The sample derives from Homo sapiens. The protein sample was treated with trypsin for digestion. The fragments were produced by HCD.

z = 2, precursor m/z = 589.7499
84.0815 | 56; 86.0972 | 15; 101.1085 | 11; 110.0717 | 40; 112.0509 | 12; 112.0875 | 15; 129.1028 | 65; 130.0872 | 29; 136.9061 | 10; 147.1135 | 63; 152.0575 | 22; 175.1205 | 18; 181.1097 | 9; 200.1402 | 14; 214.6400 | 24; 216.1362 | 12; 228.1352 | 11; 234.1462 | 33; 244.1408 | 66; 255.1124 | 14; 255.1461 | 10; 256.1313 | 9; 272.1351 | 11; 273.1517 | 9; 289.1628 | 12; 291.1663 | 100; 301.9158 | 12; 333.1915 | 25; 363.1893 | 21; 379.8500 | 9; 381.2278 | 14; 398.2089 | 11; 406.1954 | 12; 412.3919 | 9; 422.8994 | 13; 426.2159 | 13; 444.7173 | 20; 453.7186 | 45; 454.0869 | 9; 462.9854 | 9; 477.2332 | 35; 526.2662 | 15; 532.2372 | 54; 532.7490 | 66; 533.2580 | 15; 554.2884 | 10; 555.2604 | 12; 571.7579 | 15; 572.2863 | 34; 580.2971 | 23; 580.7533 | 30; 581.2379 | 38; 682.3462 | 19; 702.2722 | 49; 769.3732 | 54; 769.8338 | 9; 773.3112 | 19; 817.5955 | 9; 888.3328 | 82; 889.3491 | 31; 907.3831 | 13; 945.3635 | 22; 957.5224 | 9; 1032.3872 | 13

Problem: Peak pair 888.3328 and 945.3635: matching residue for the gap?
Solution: For a gap of 57.0307, the match is glycine (G), with residue mass 57.0215.

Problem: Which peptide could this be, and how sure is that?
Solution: DRGEEDADGSK
How sure: 99%
Could also be: nothing close

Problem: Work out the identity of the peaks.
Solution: imm K-NH3 at 84.0815, imm K at 101.1085, imm R-NH3 at 112.0875, y1-H2O at 129.1028, y1-NH3 at 130.0872, y1 at 147.1135, y2-H2O at 216.1362, y2 at 234.1462, a2 at 244.1408, b2-NH3 at 255.1124, b2 at 272.1351, y3 at 291.1663, y4 at 406.1954, y5 at 477.2332, y10²⁺ at 532.2372, precursor-H2O²⁺ at 580.7533, precursor-NH3²⁺ at 581.2379, b6 at 702.2722, b7 at 773.3112, b8 at 888.3328, y9-H2O at 889.3491, b9 at 945.3635, b10 at 1032.3872

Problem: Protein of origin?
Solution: Eukaryotic translation initiation factor 4 gamma 1 (EIF4G1, Q04637), residues 746 to 756.

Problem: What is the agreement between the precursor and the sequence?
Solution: Error in ppm: +0.4 (calculated m/z 589.7496).

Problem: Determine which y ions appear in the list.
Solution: y1, y2, y3, y4, y5 and y10.

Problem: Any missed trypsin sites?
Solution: The missed-cleavage count is 1, with no cut after R2.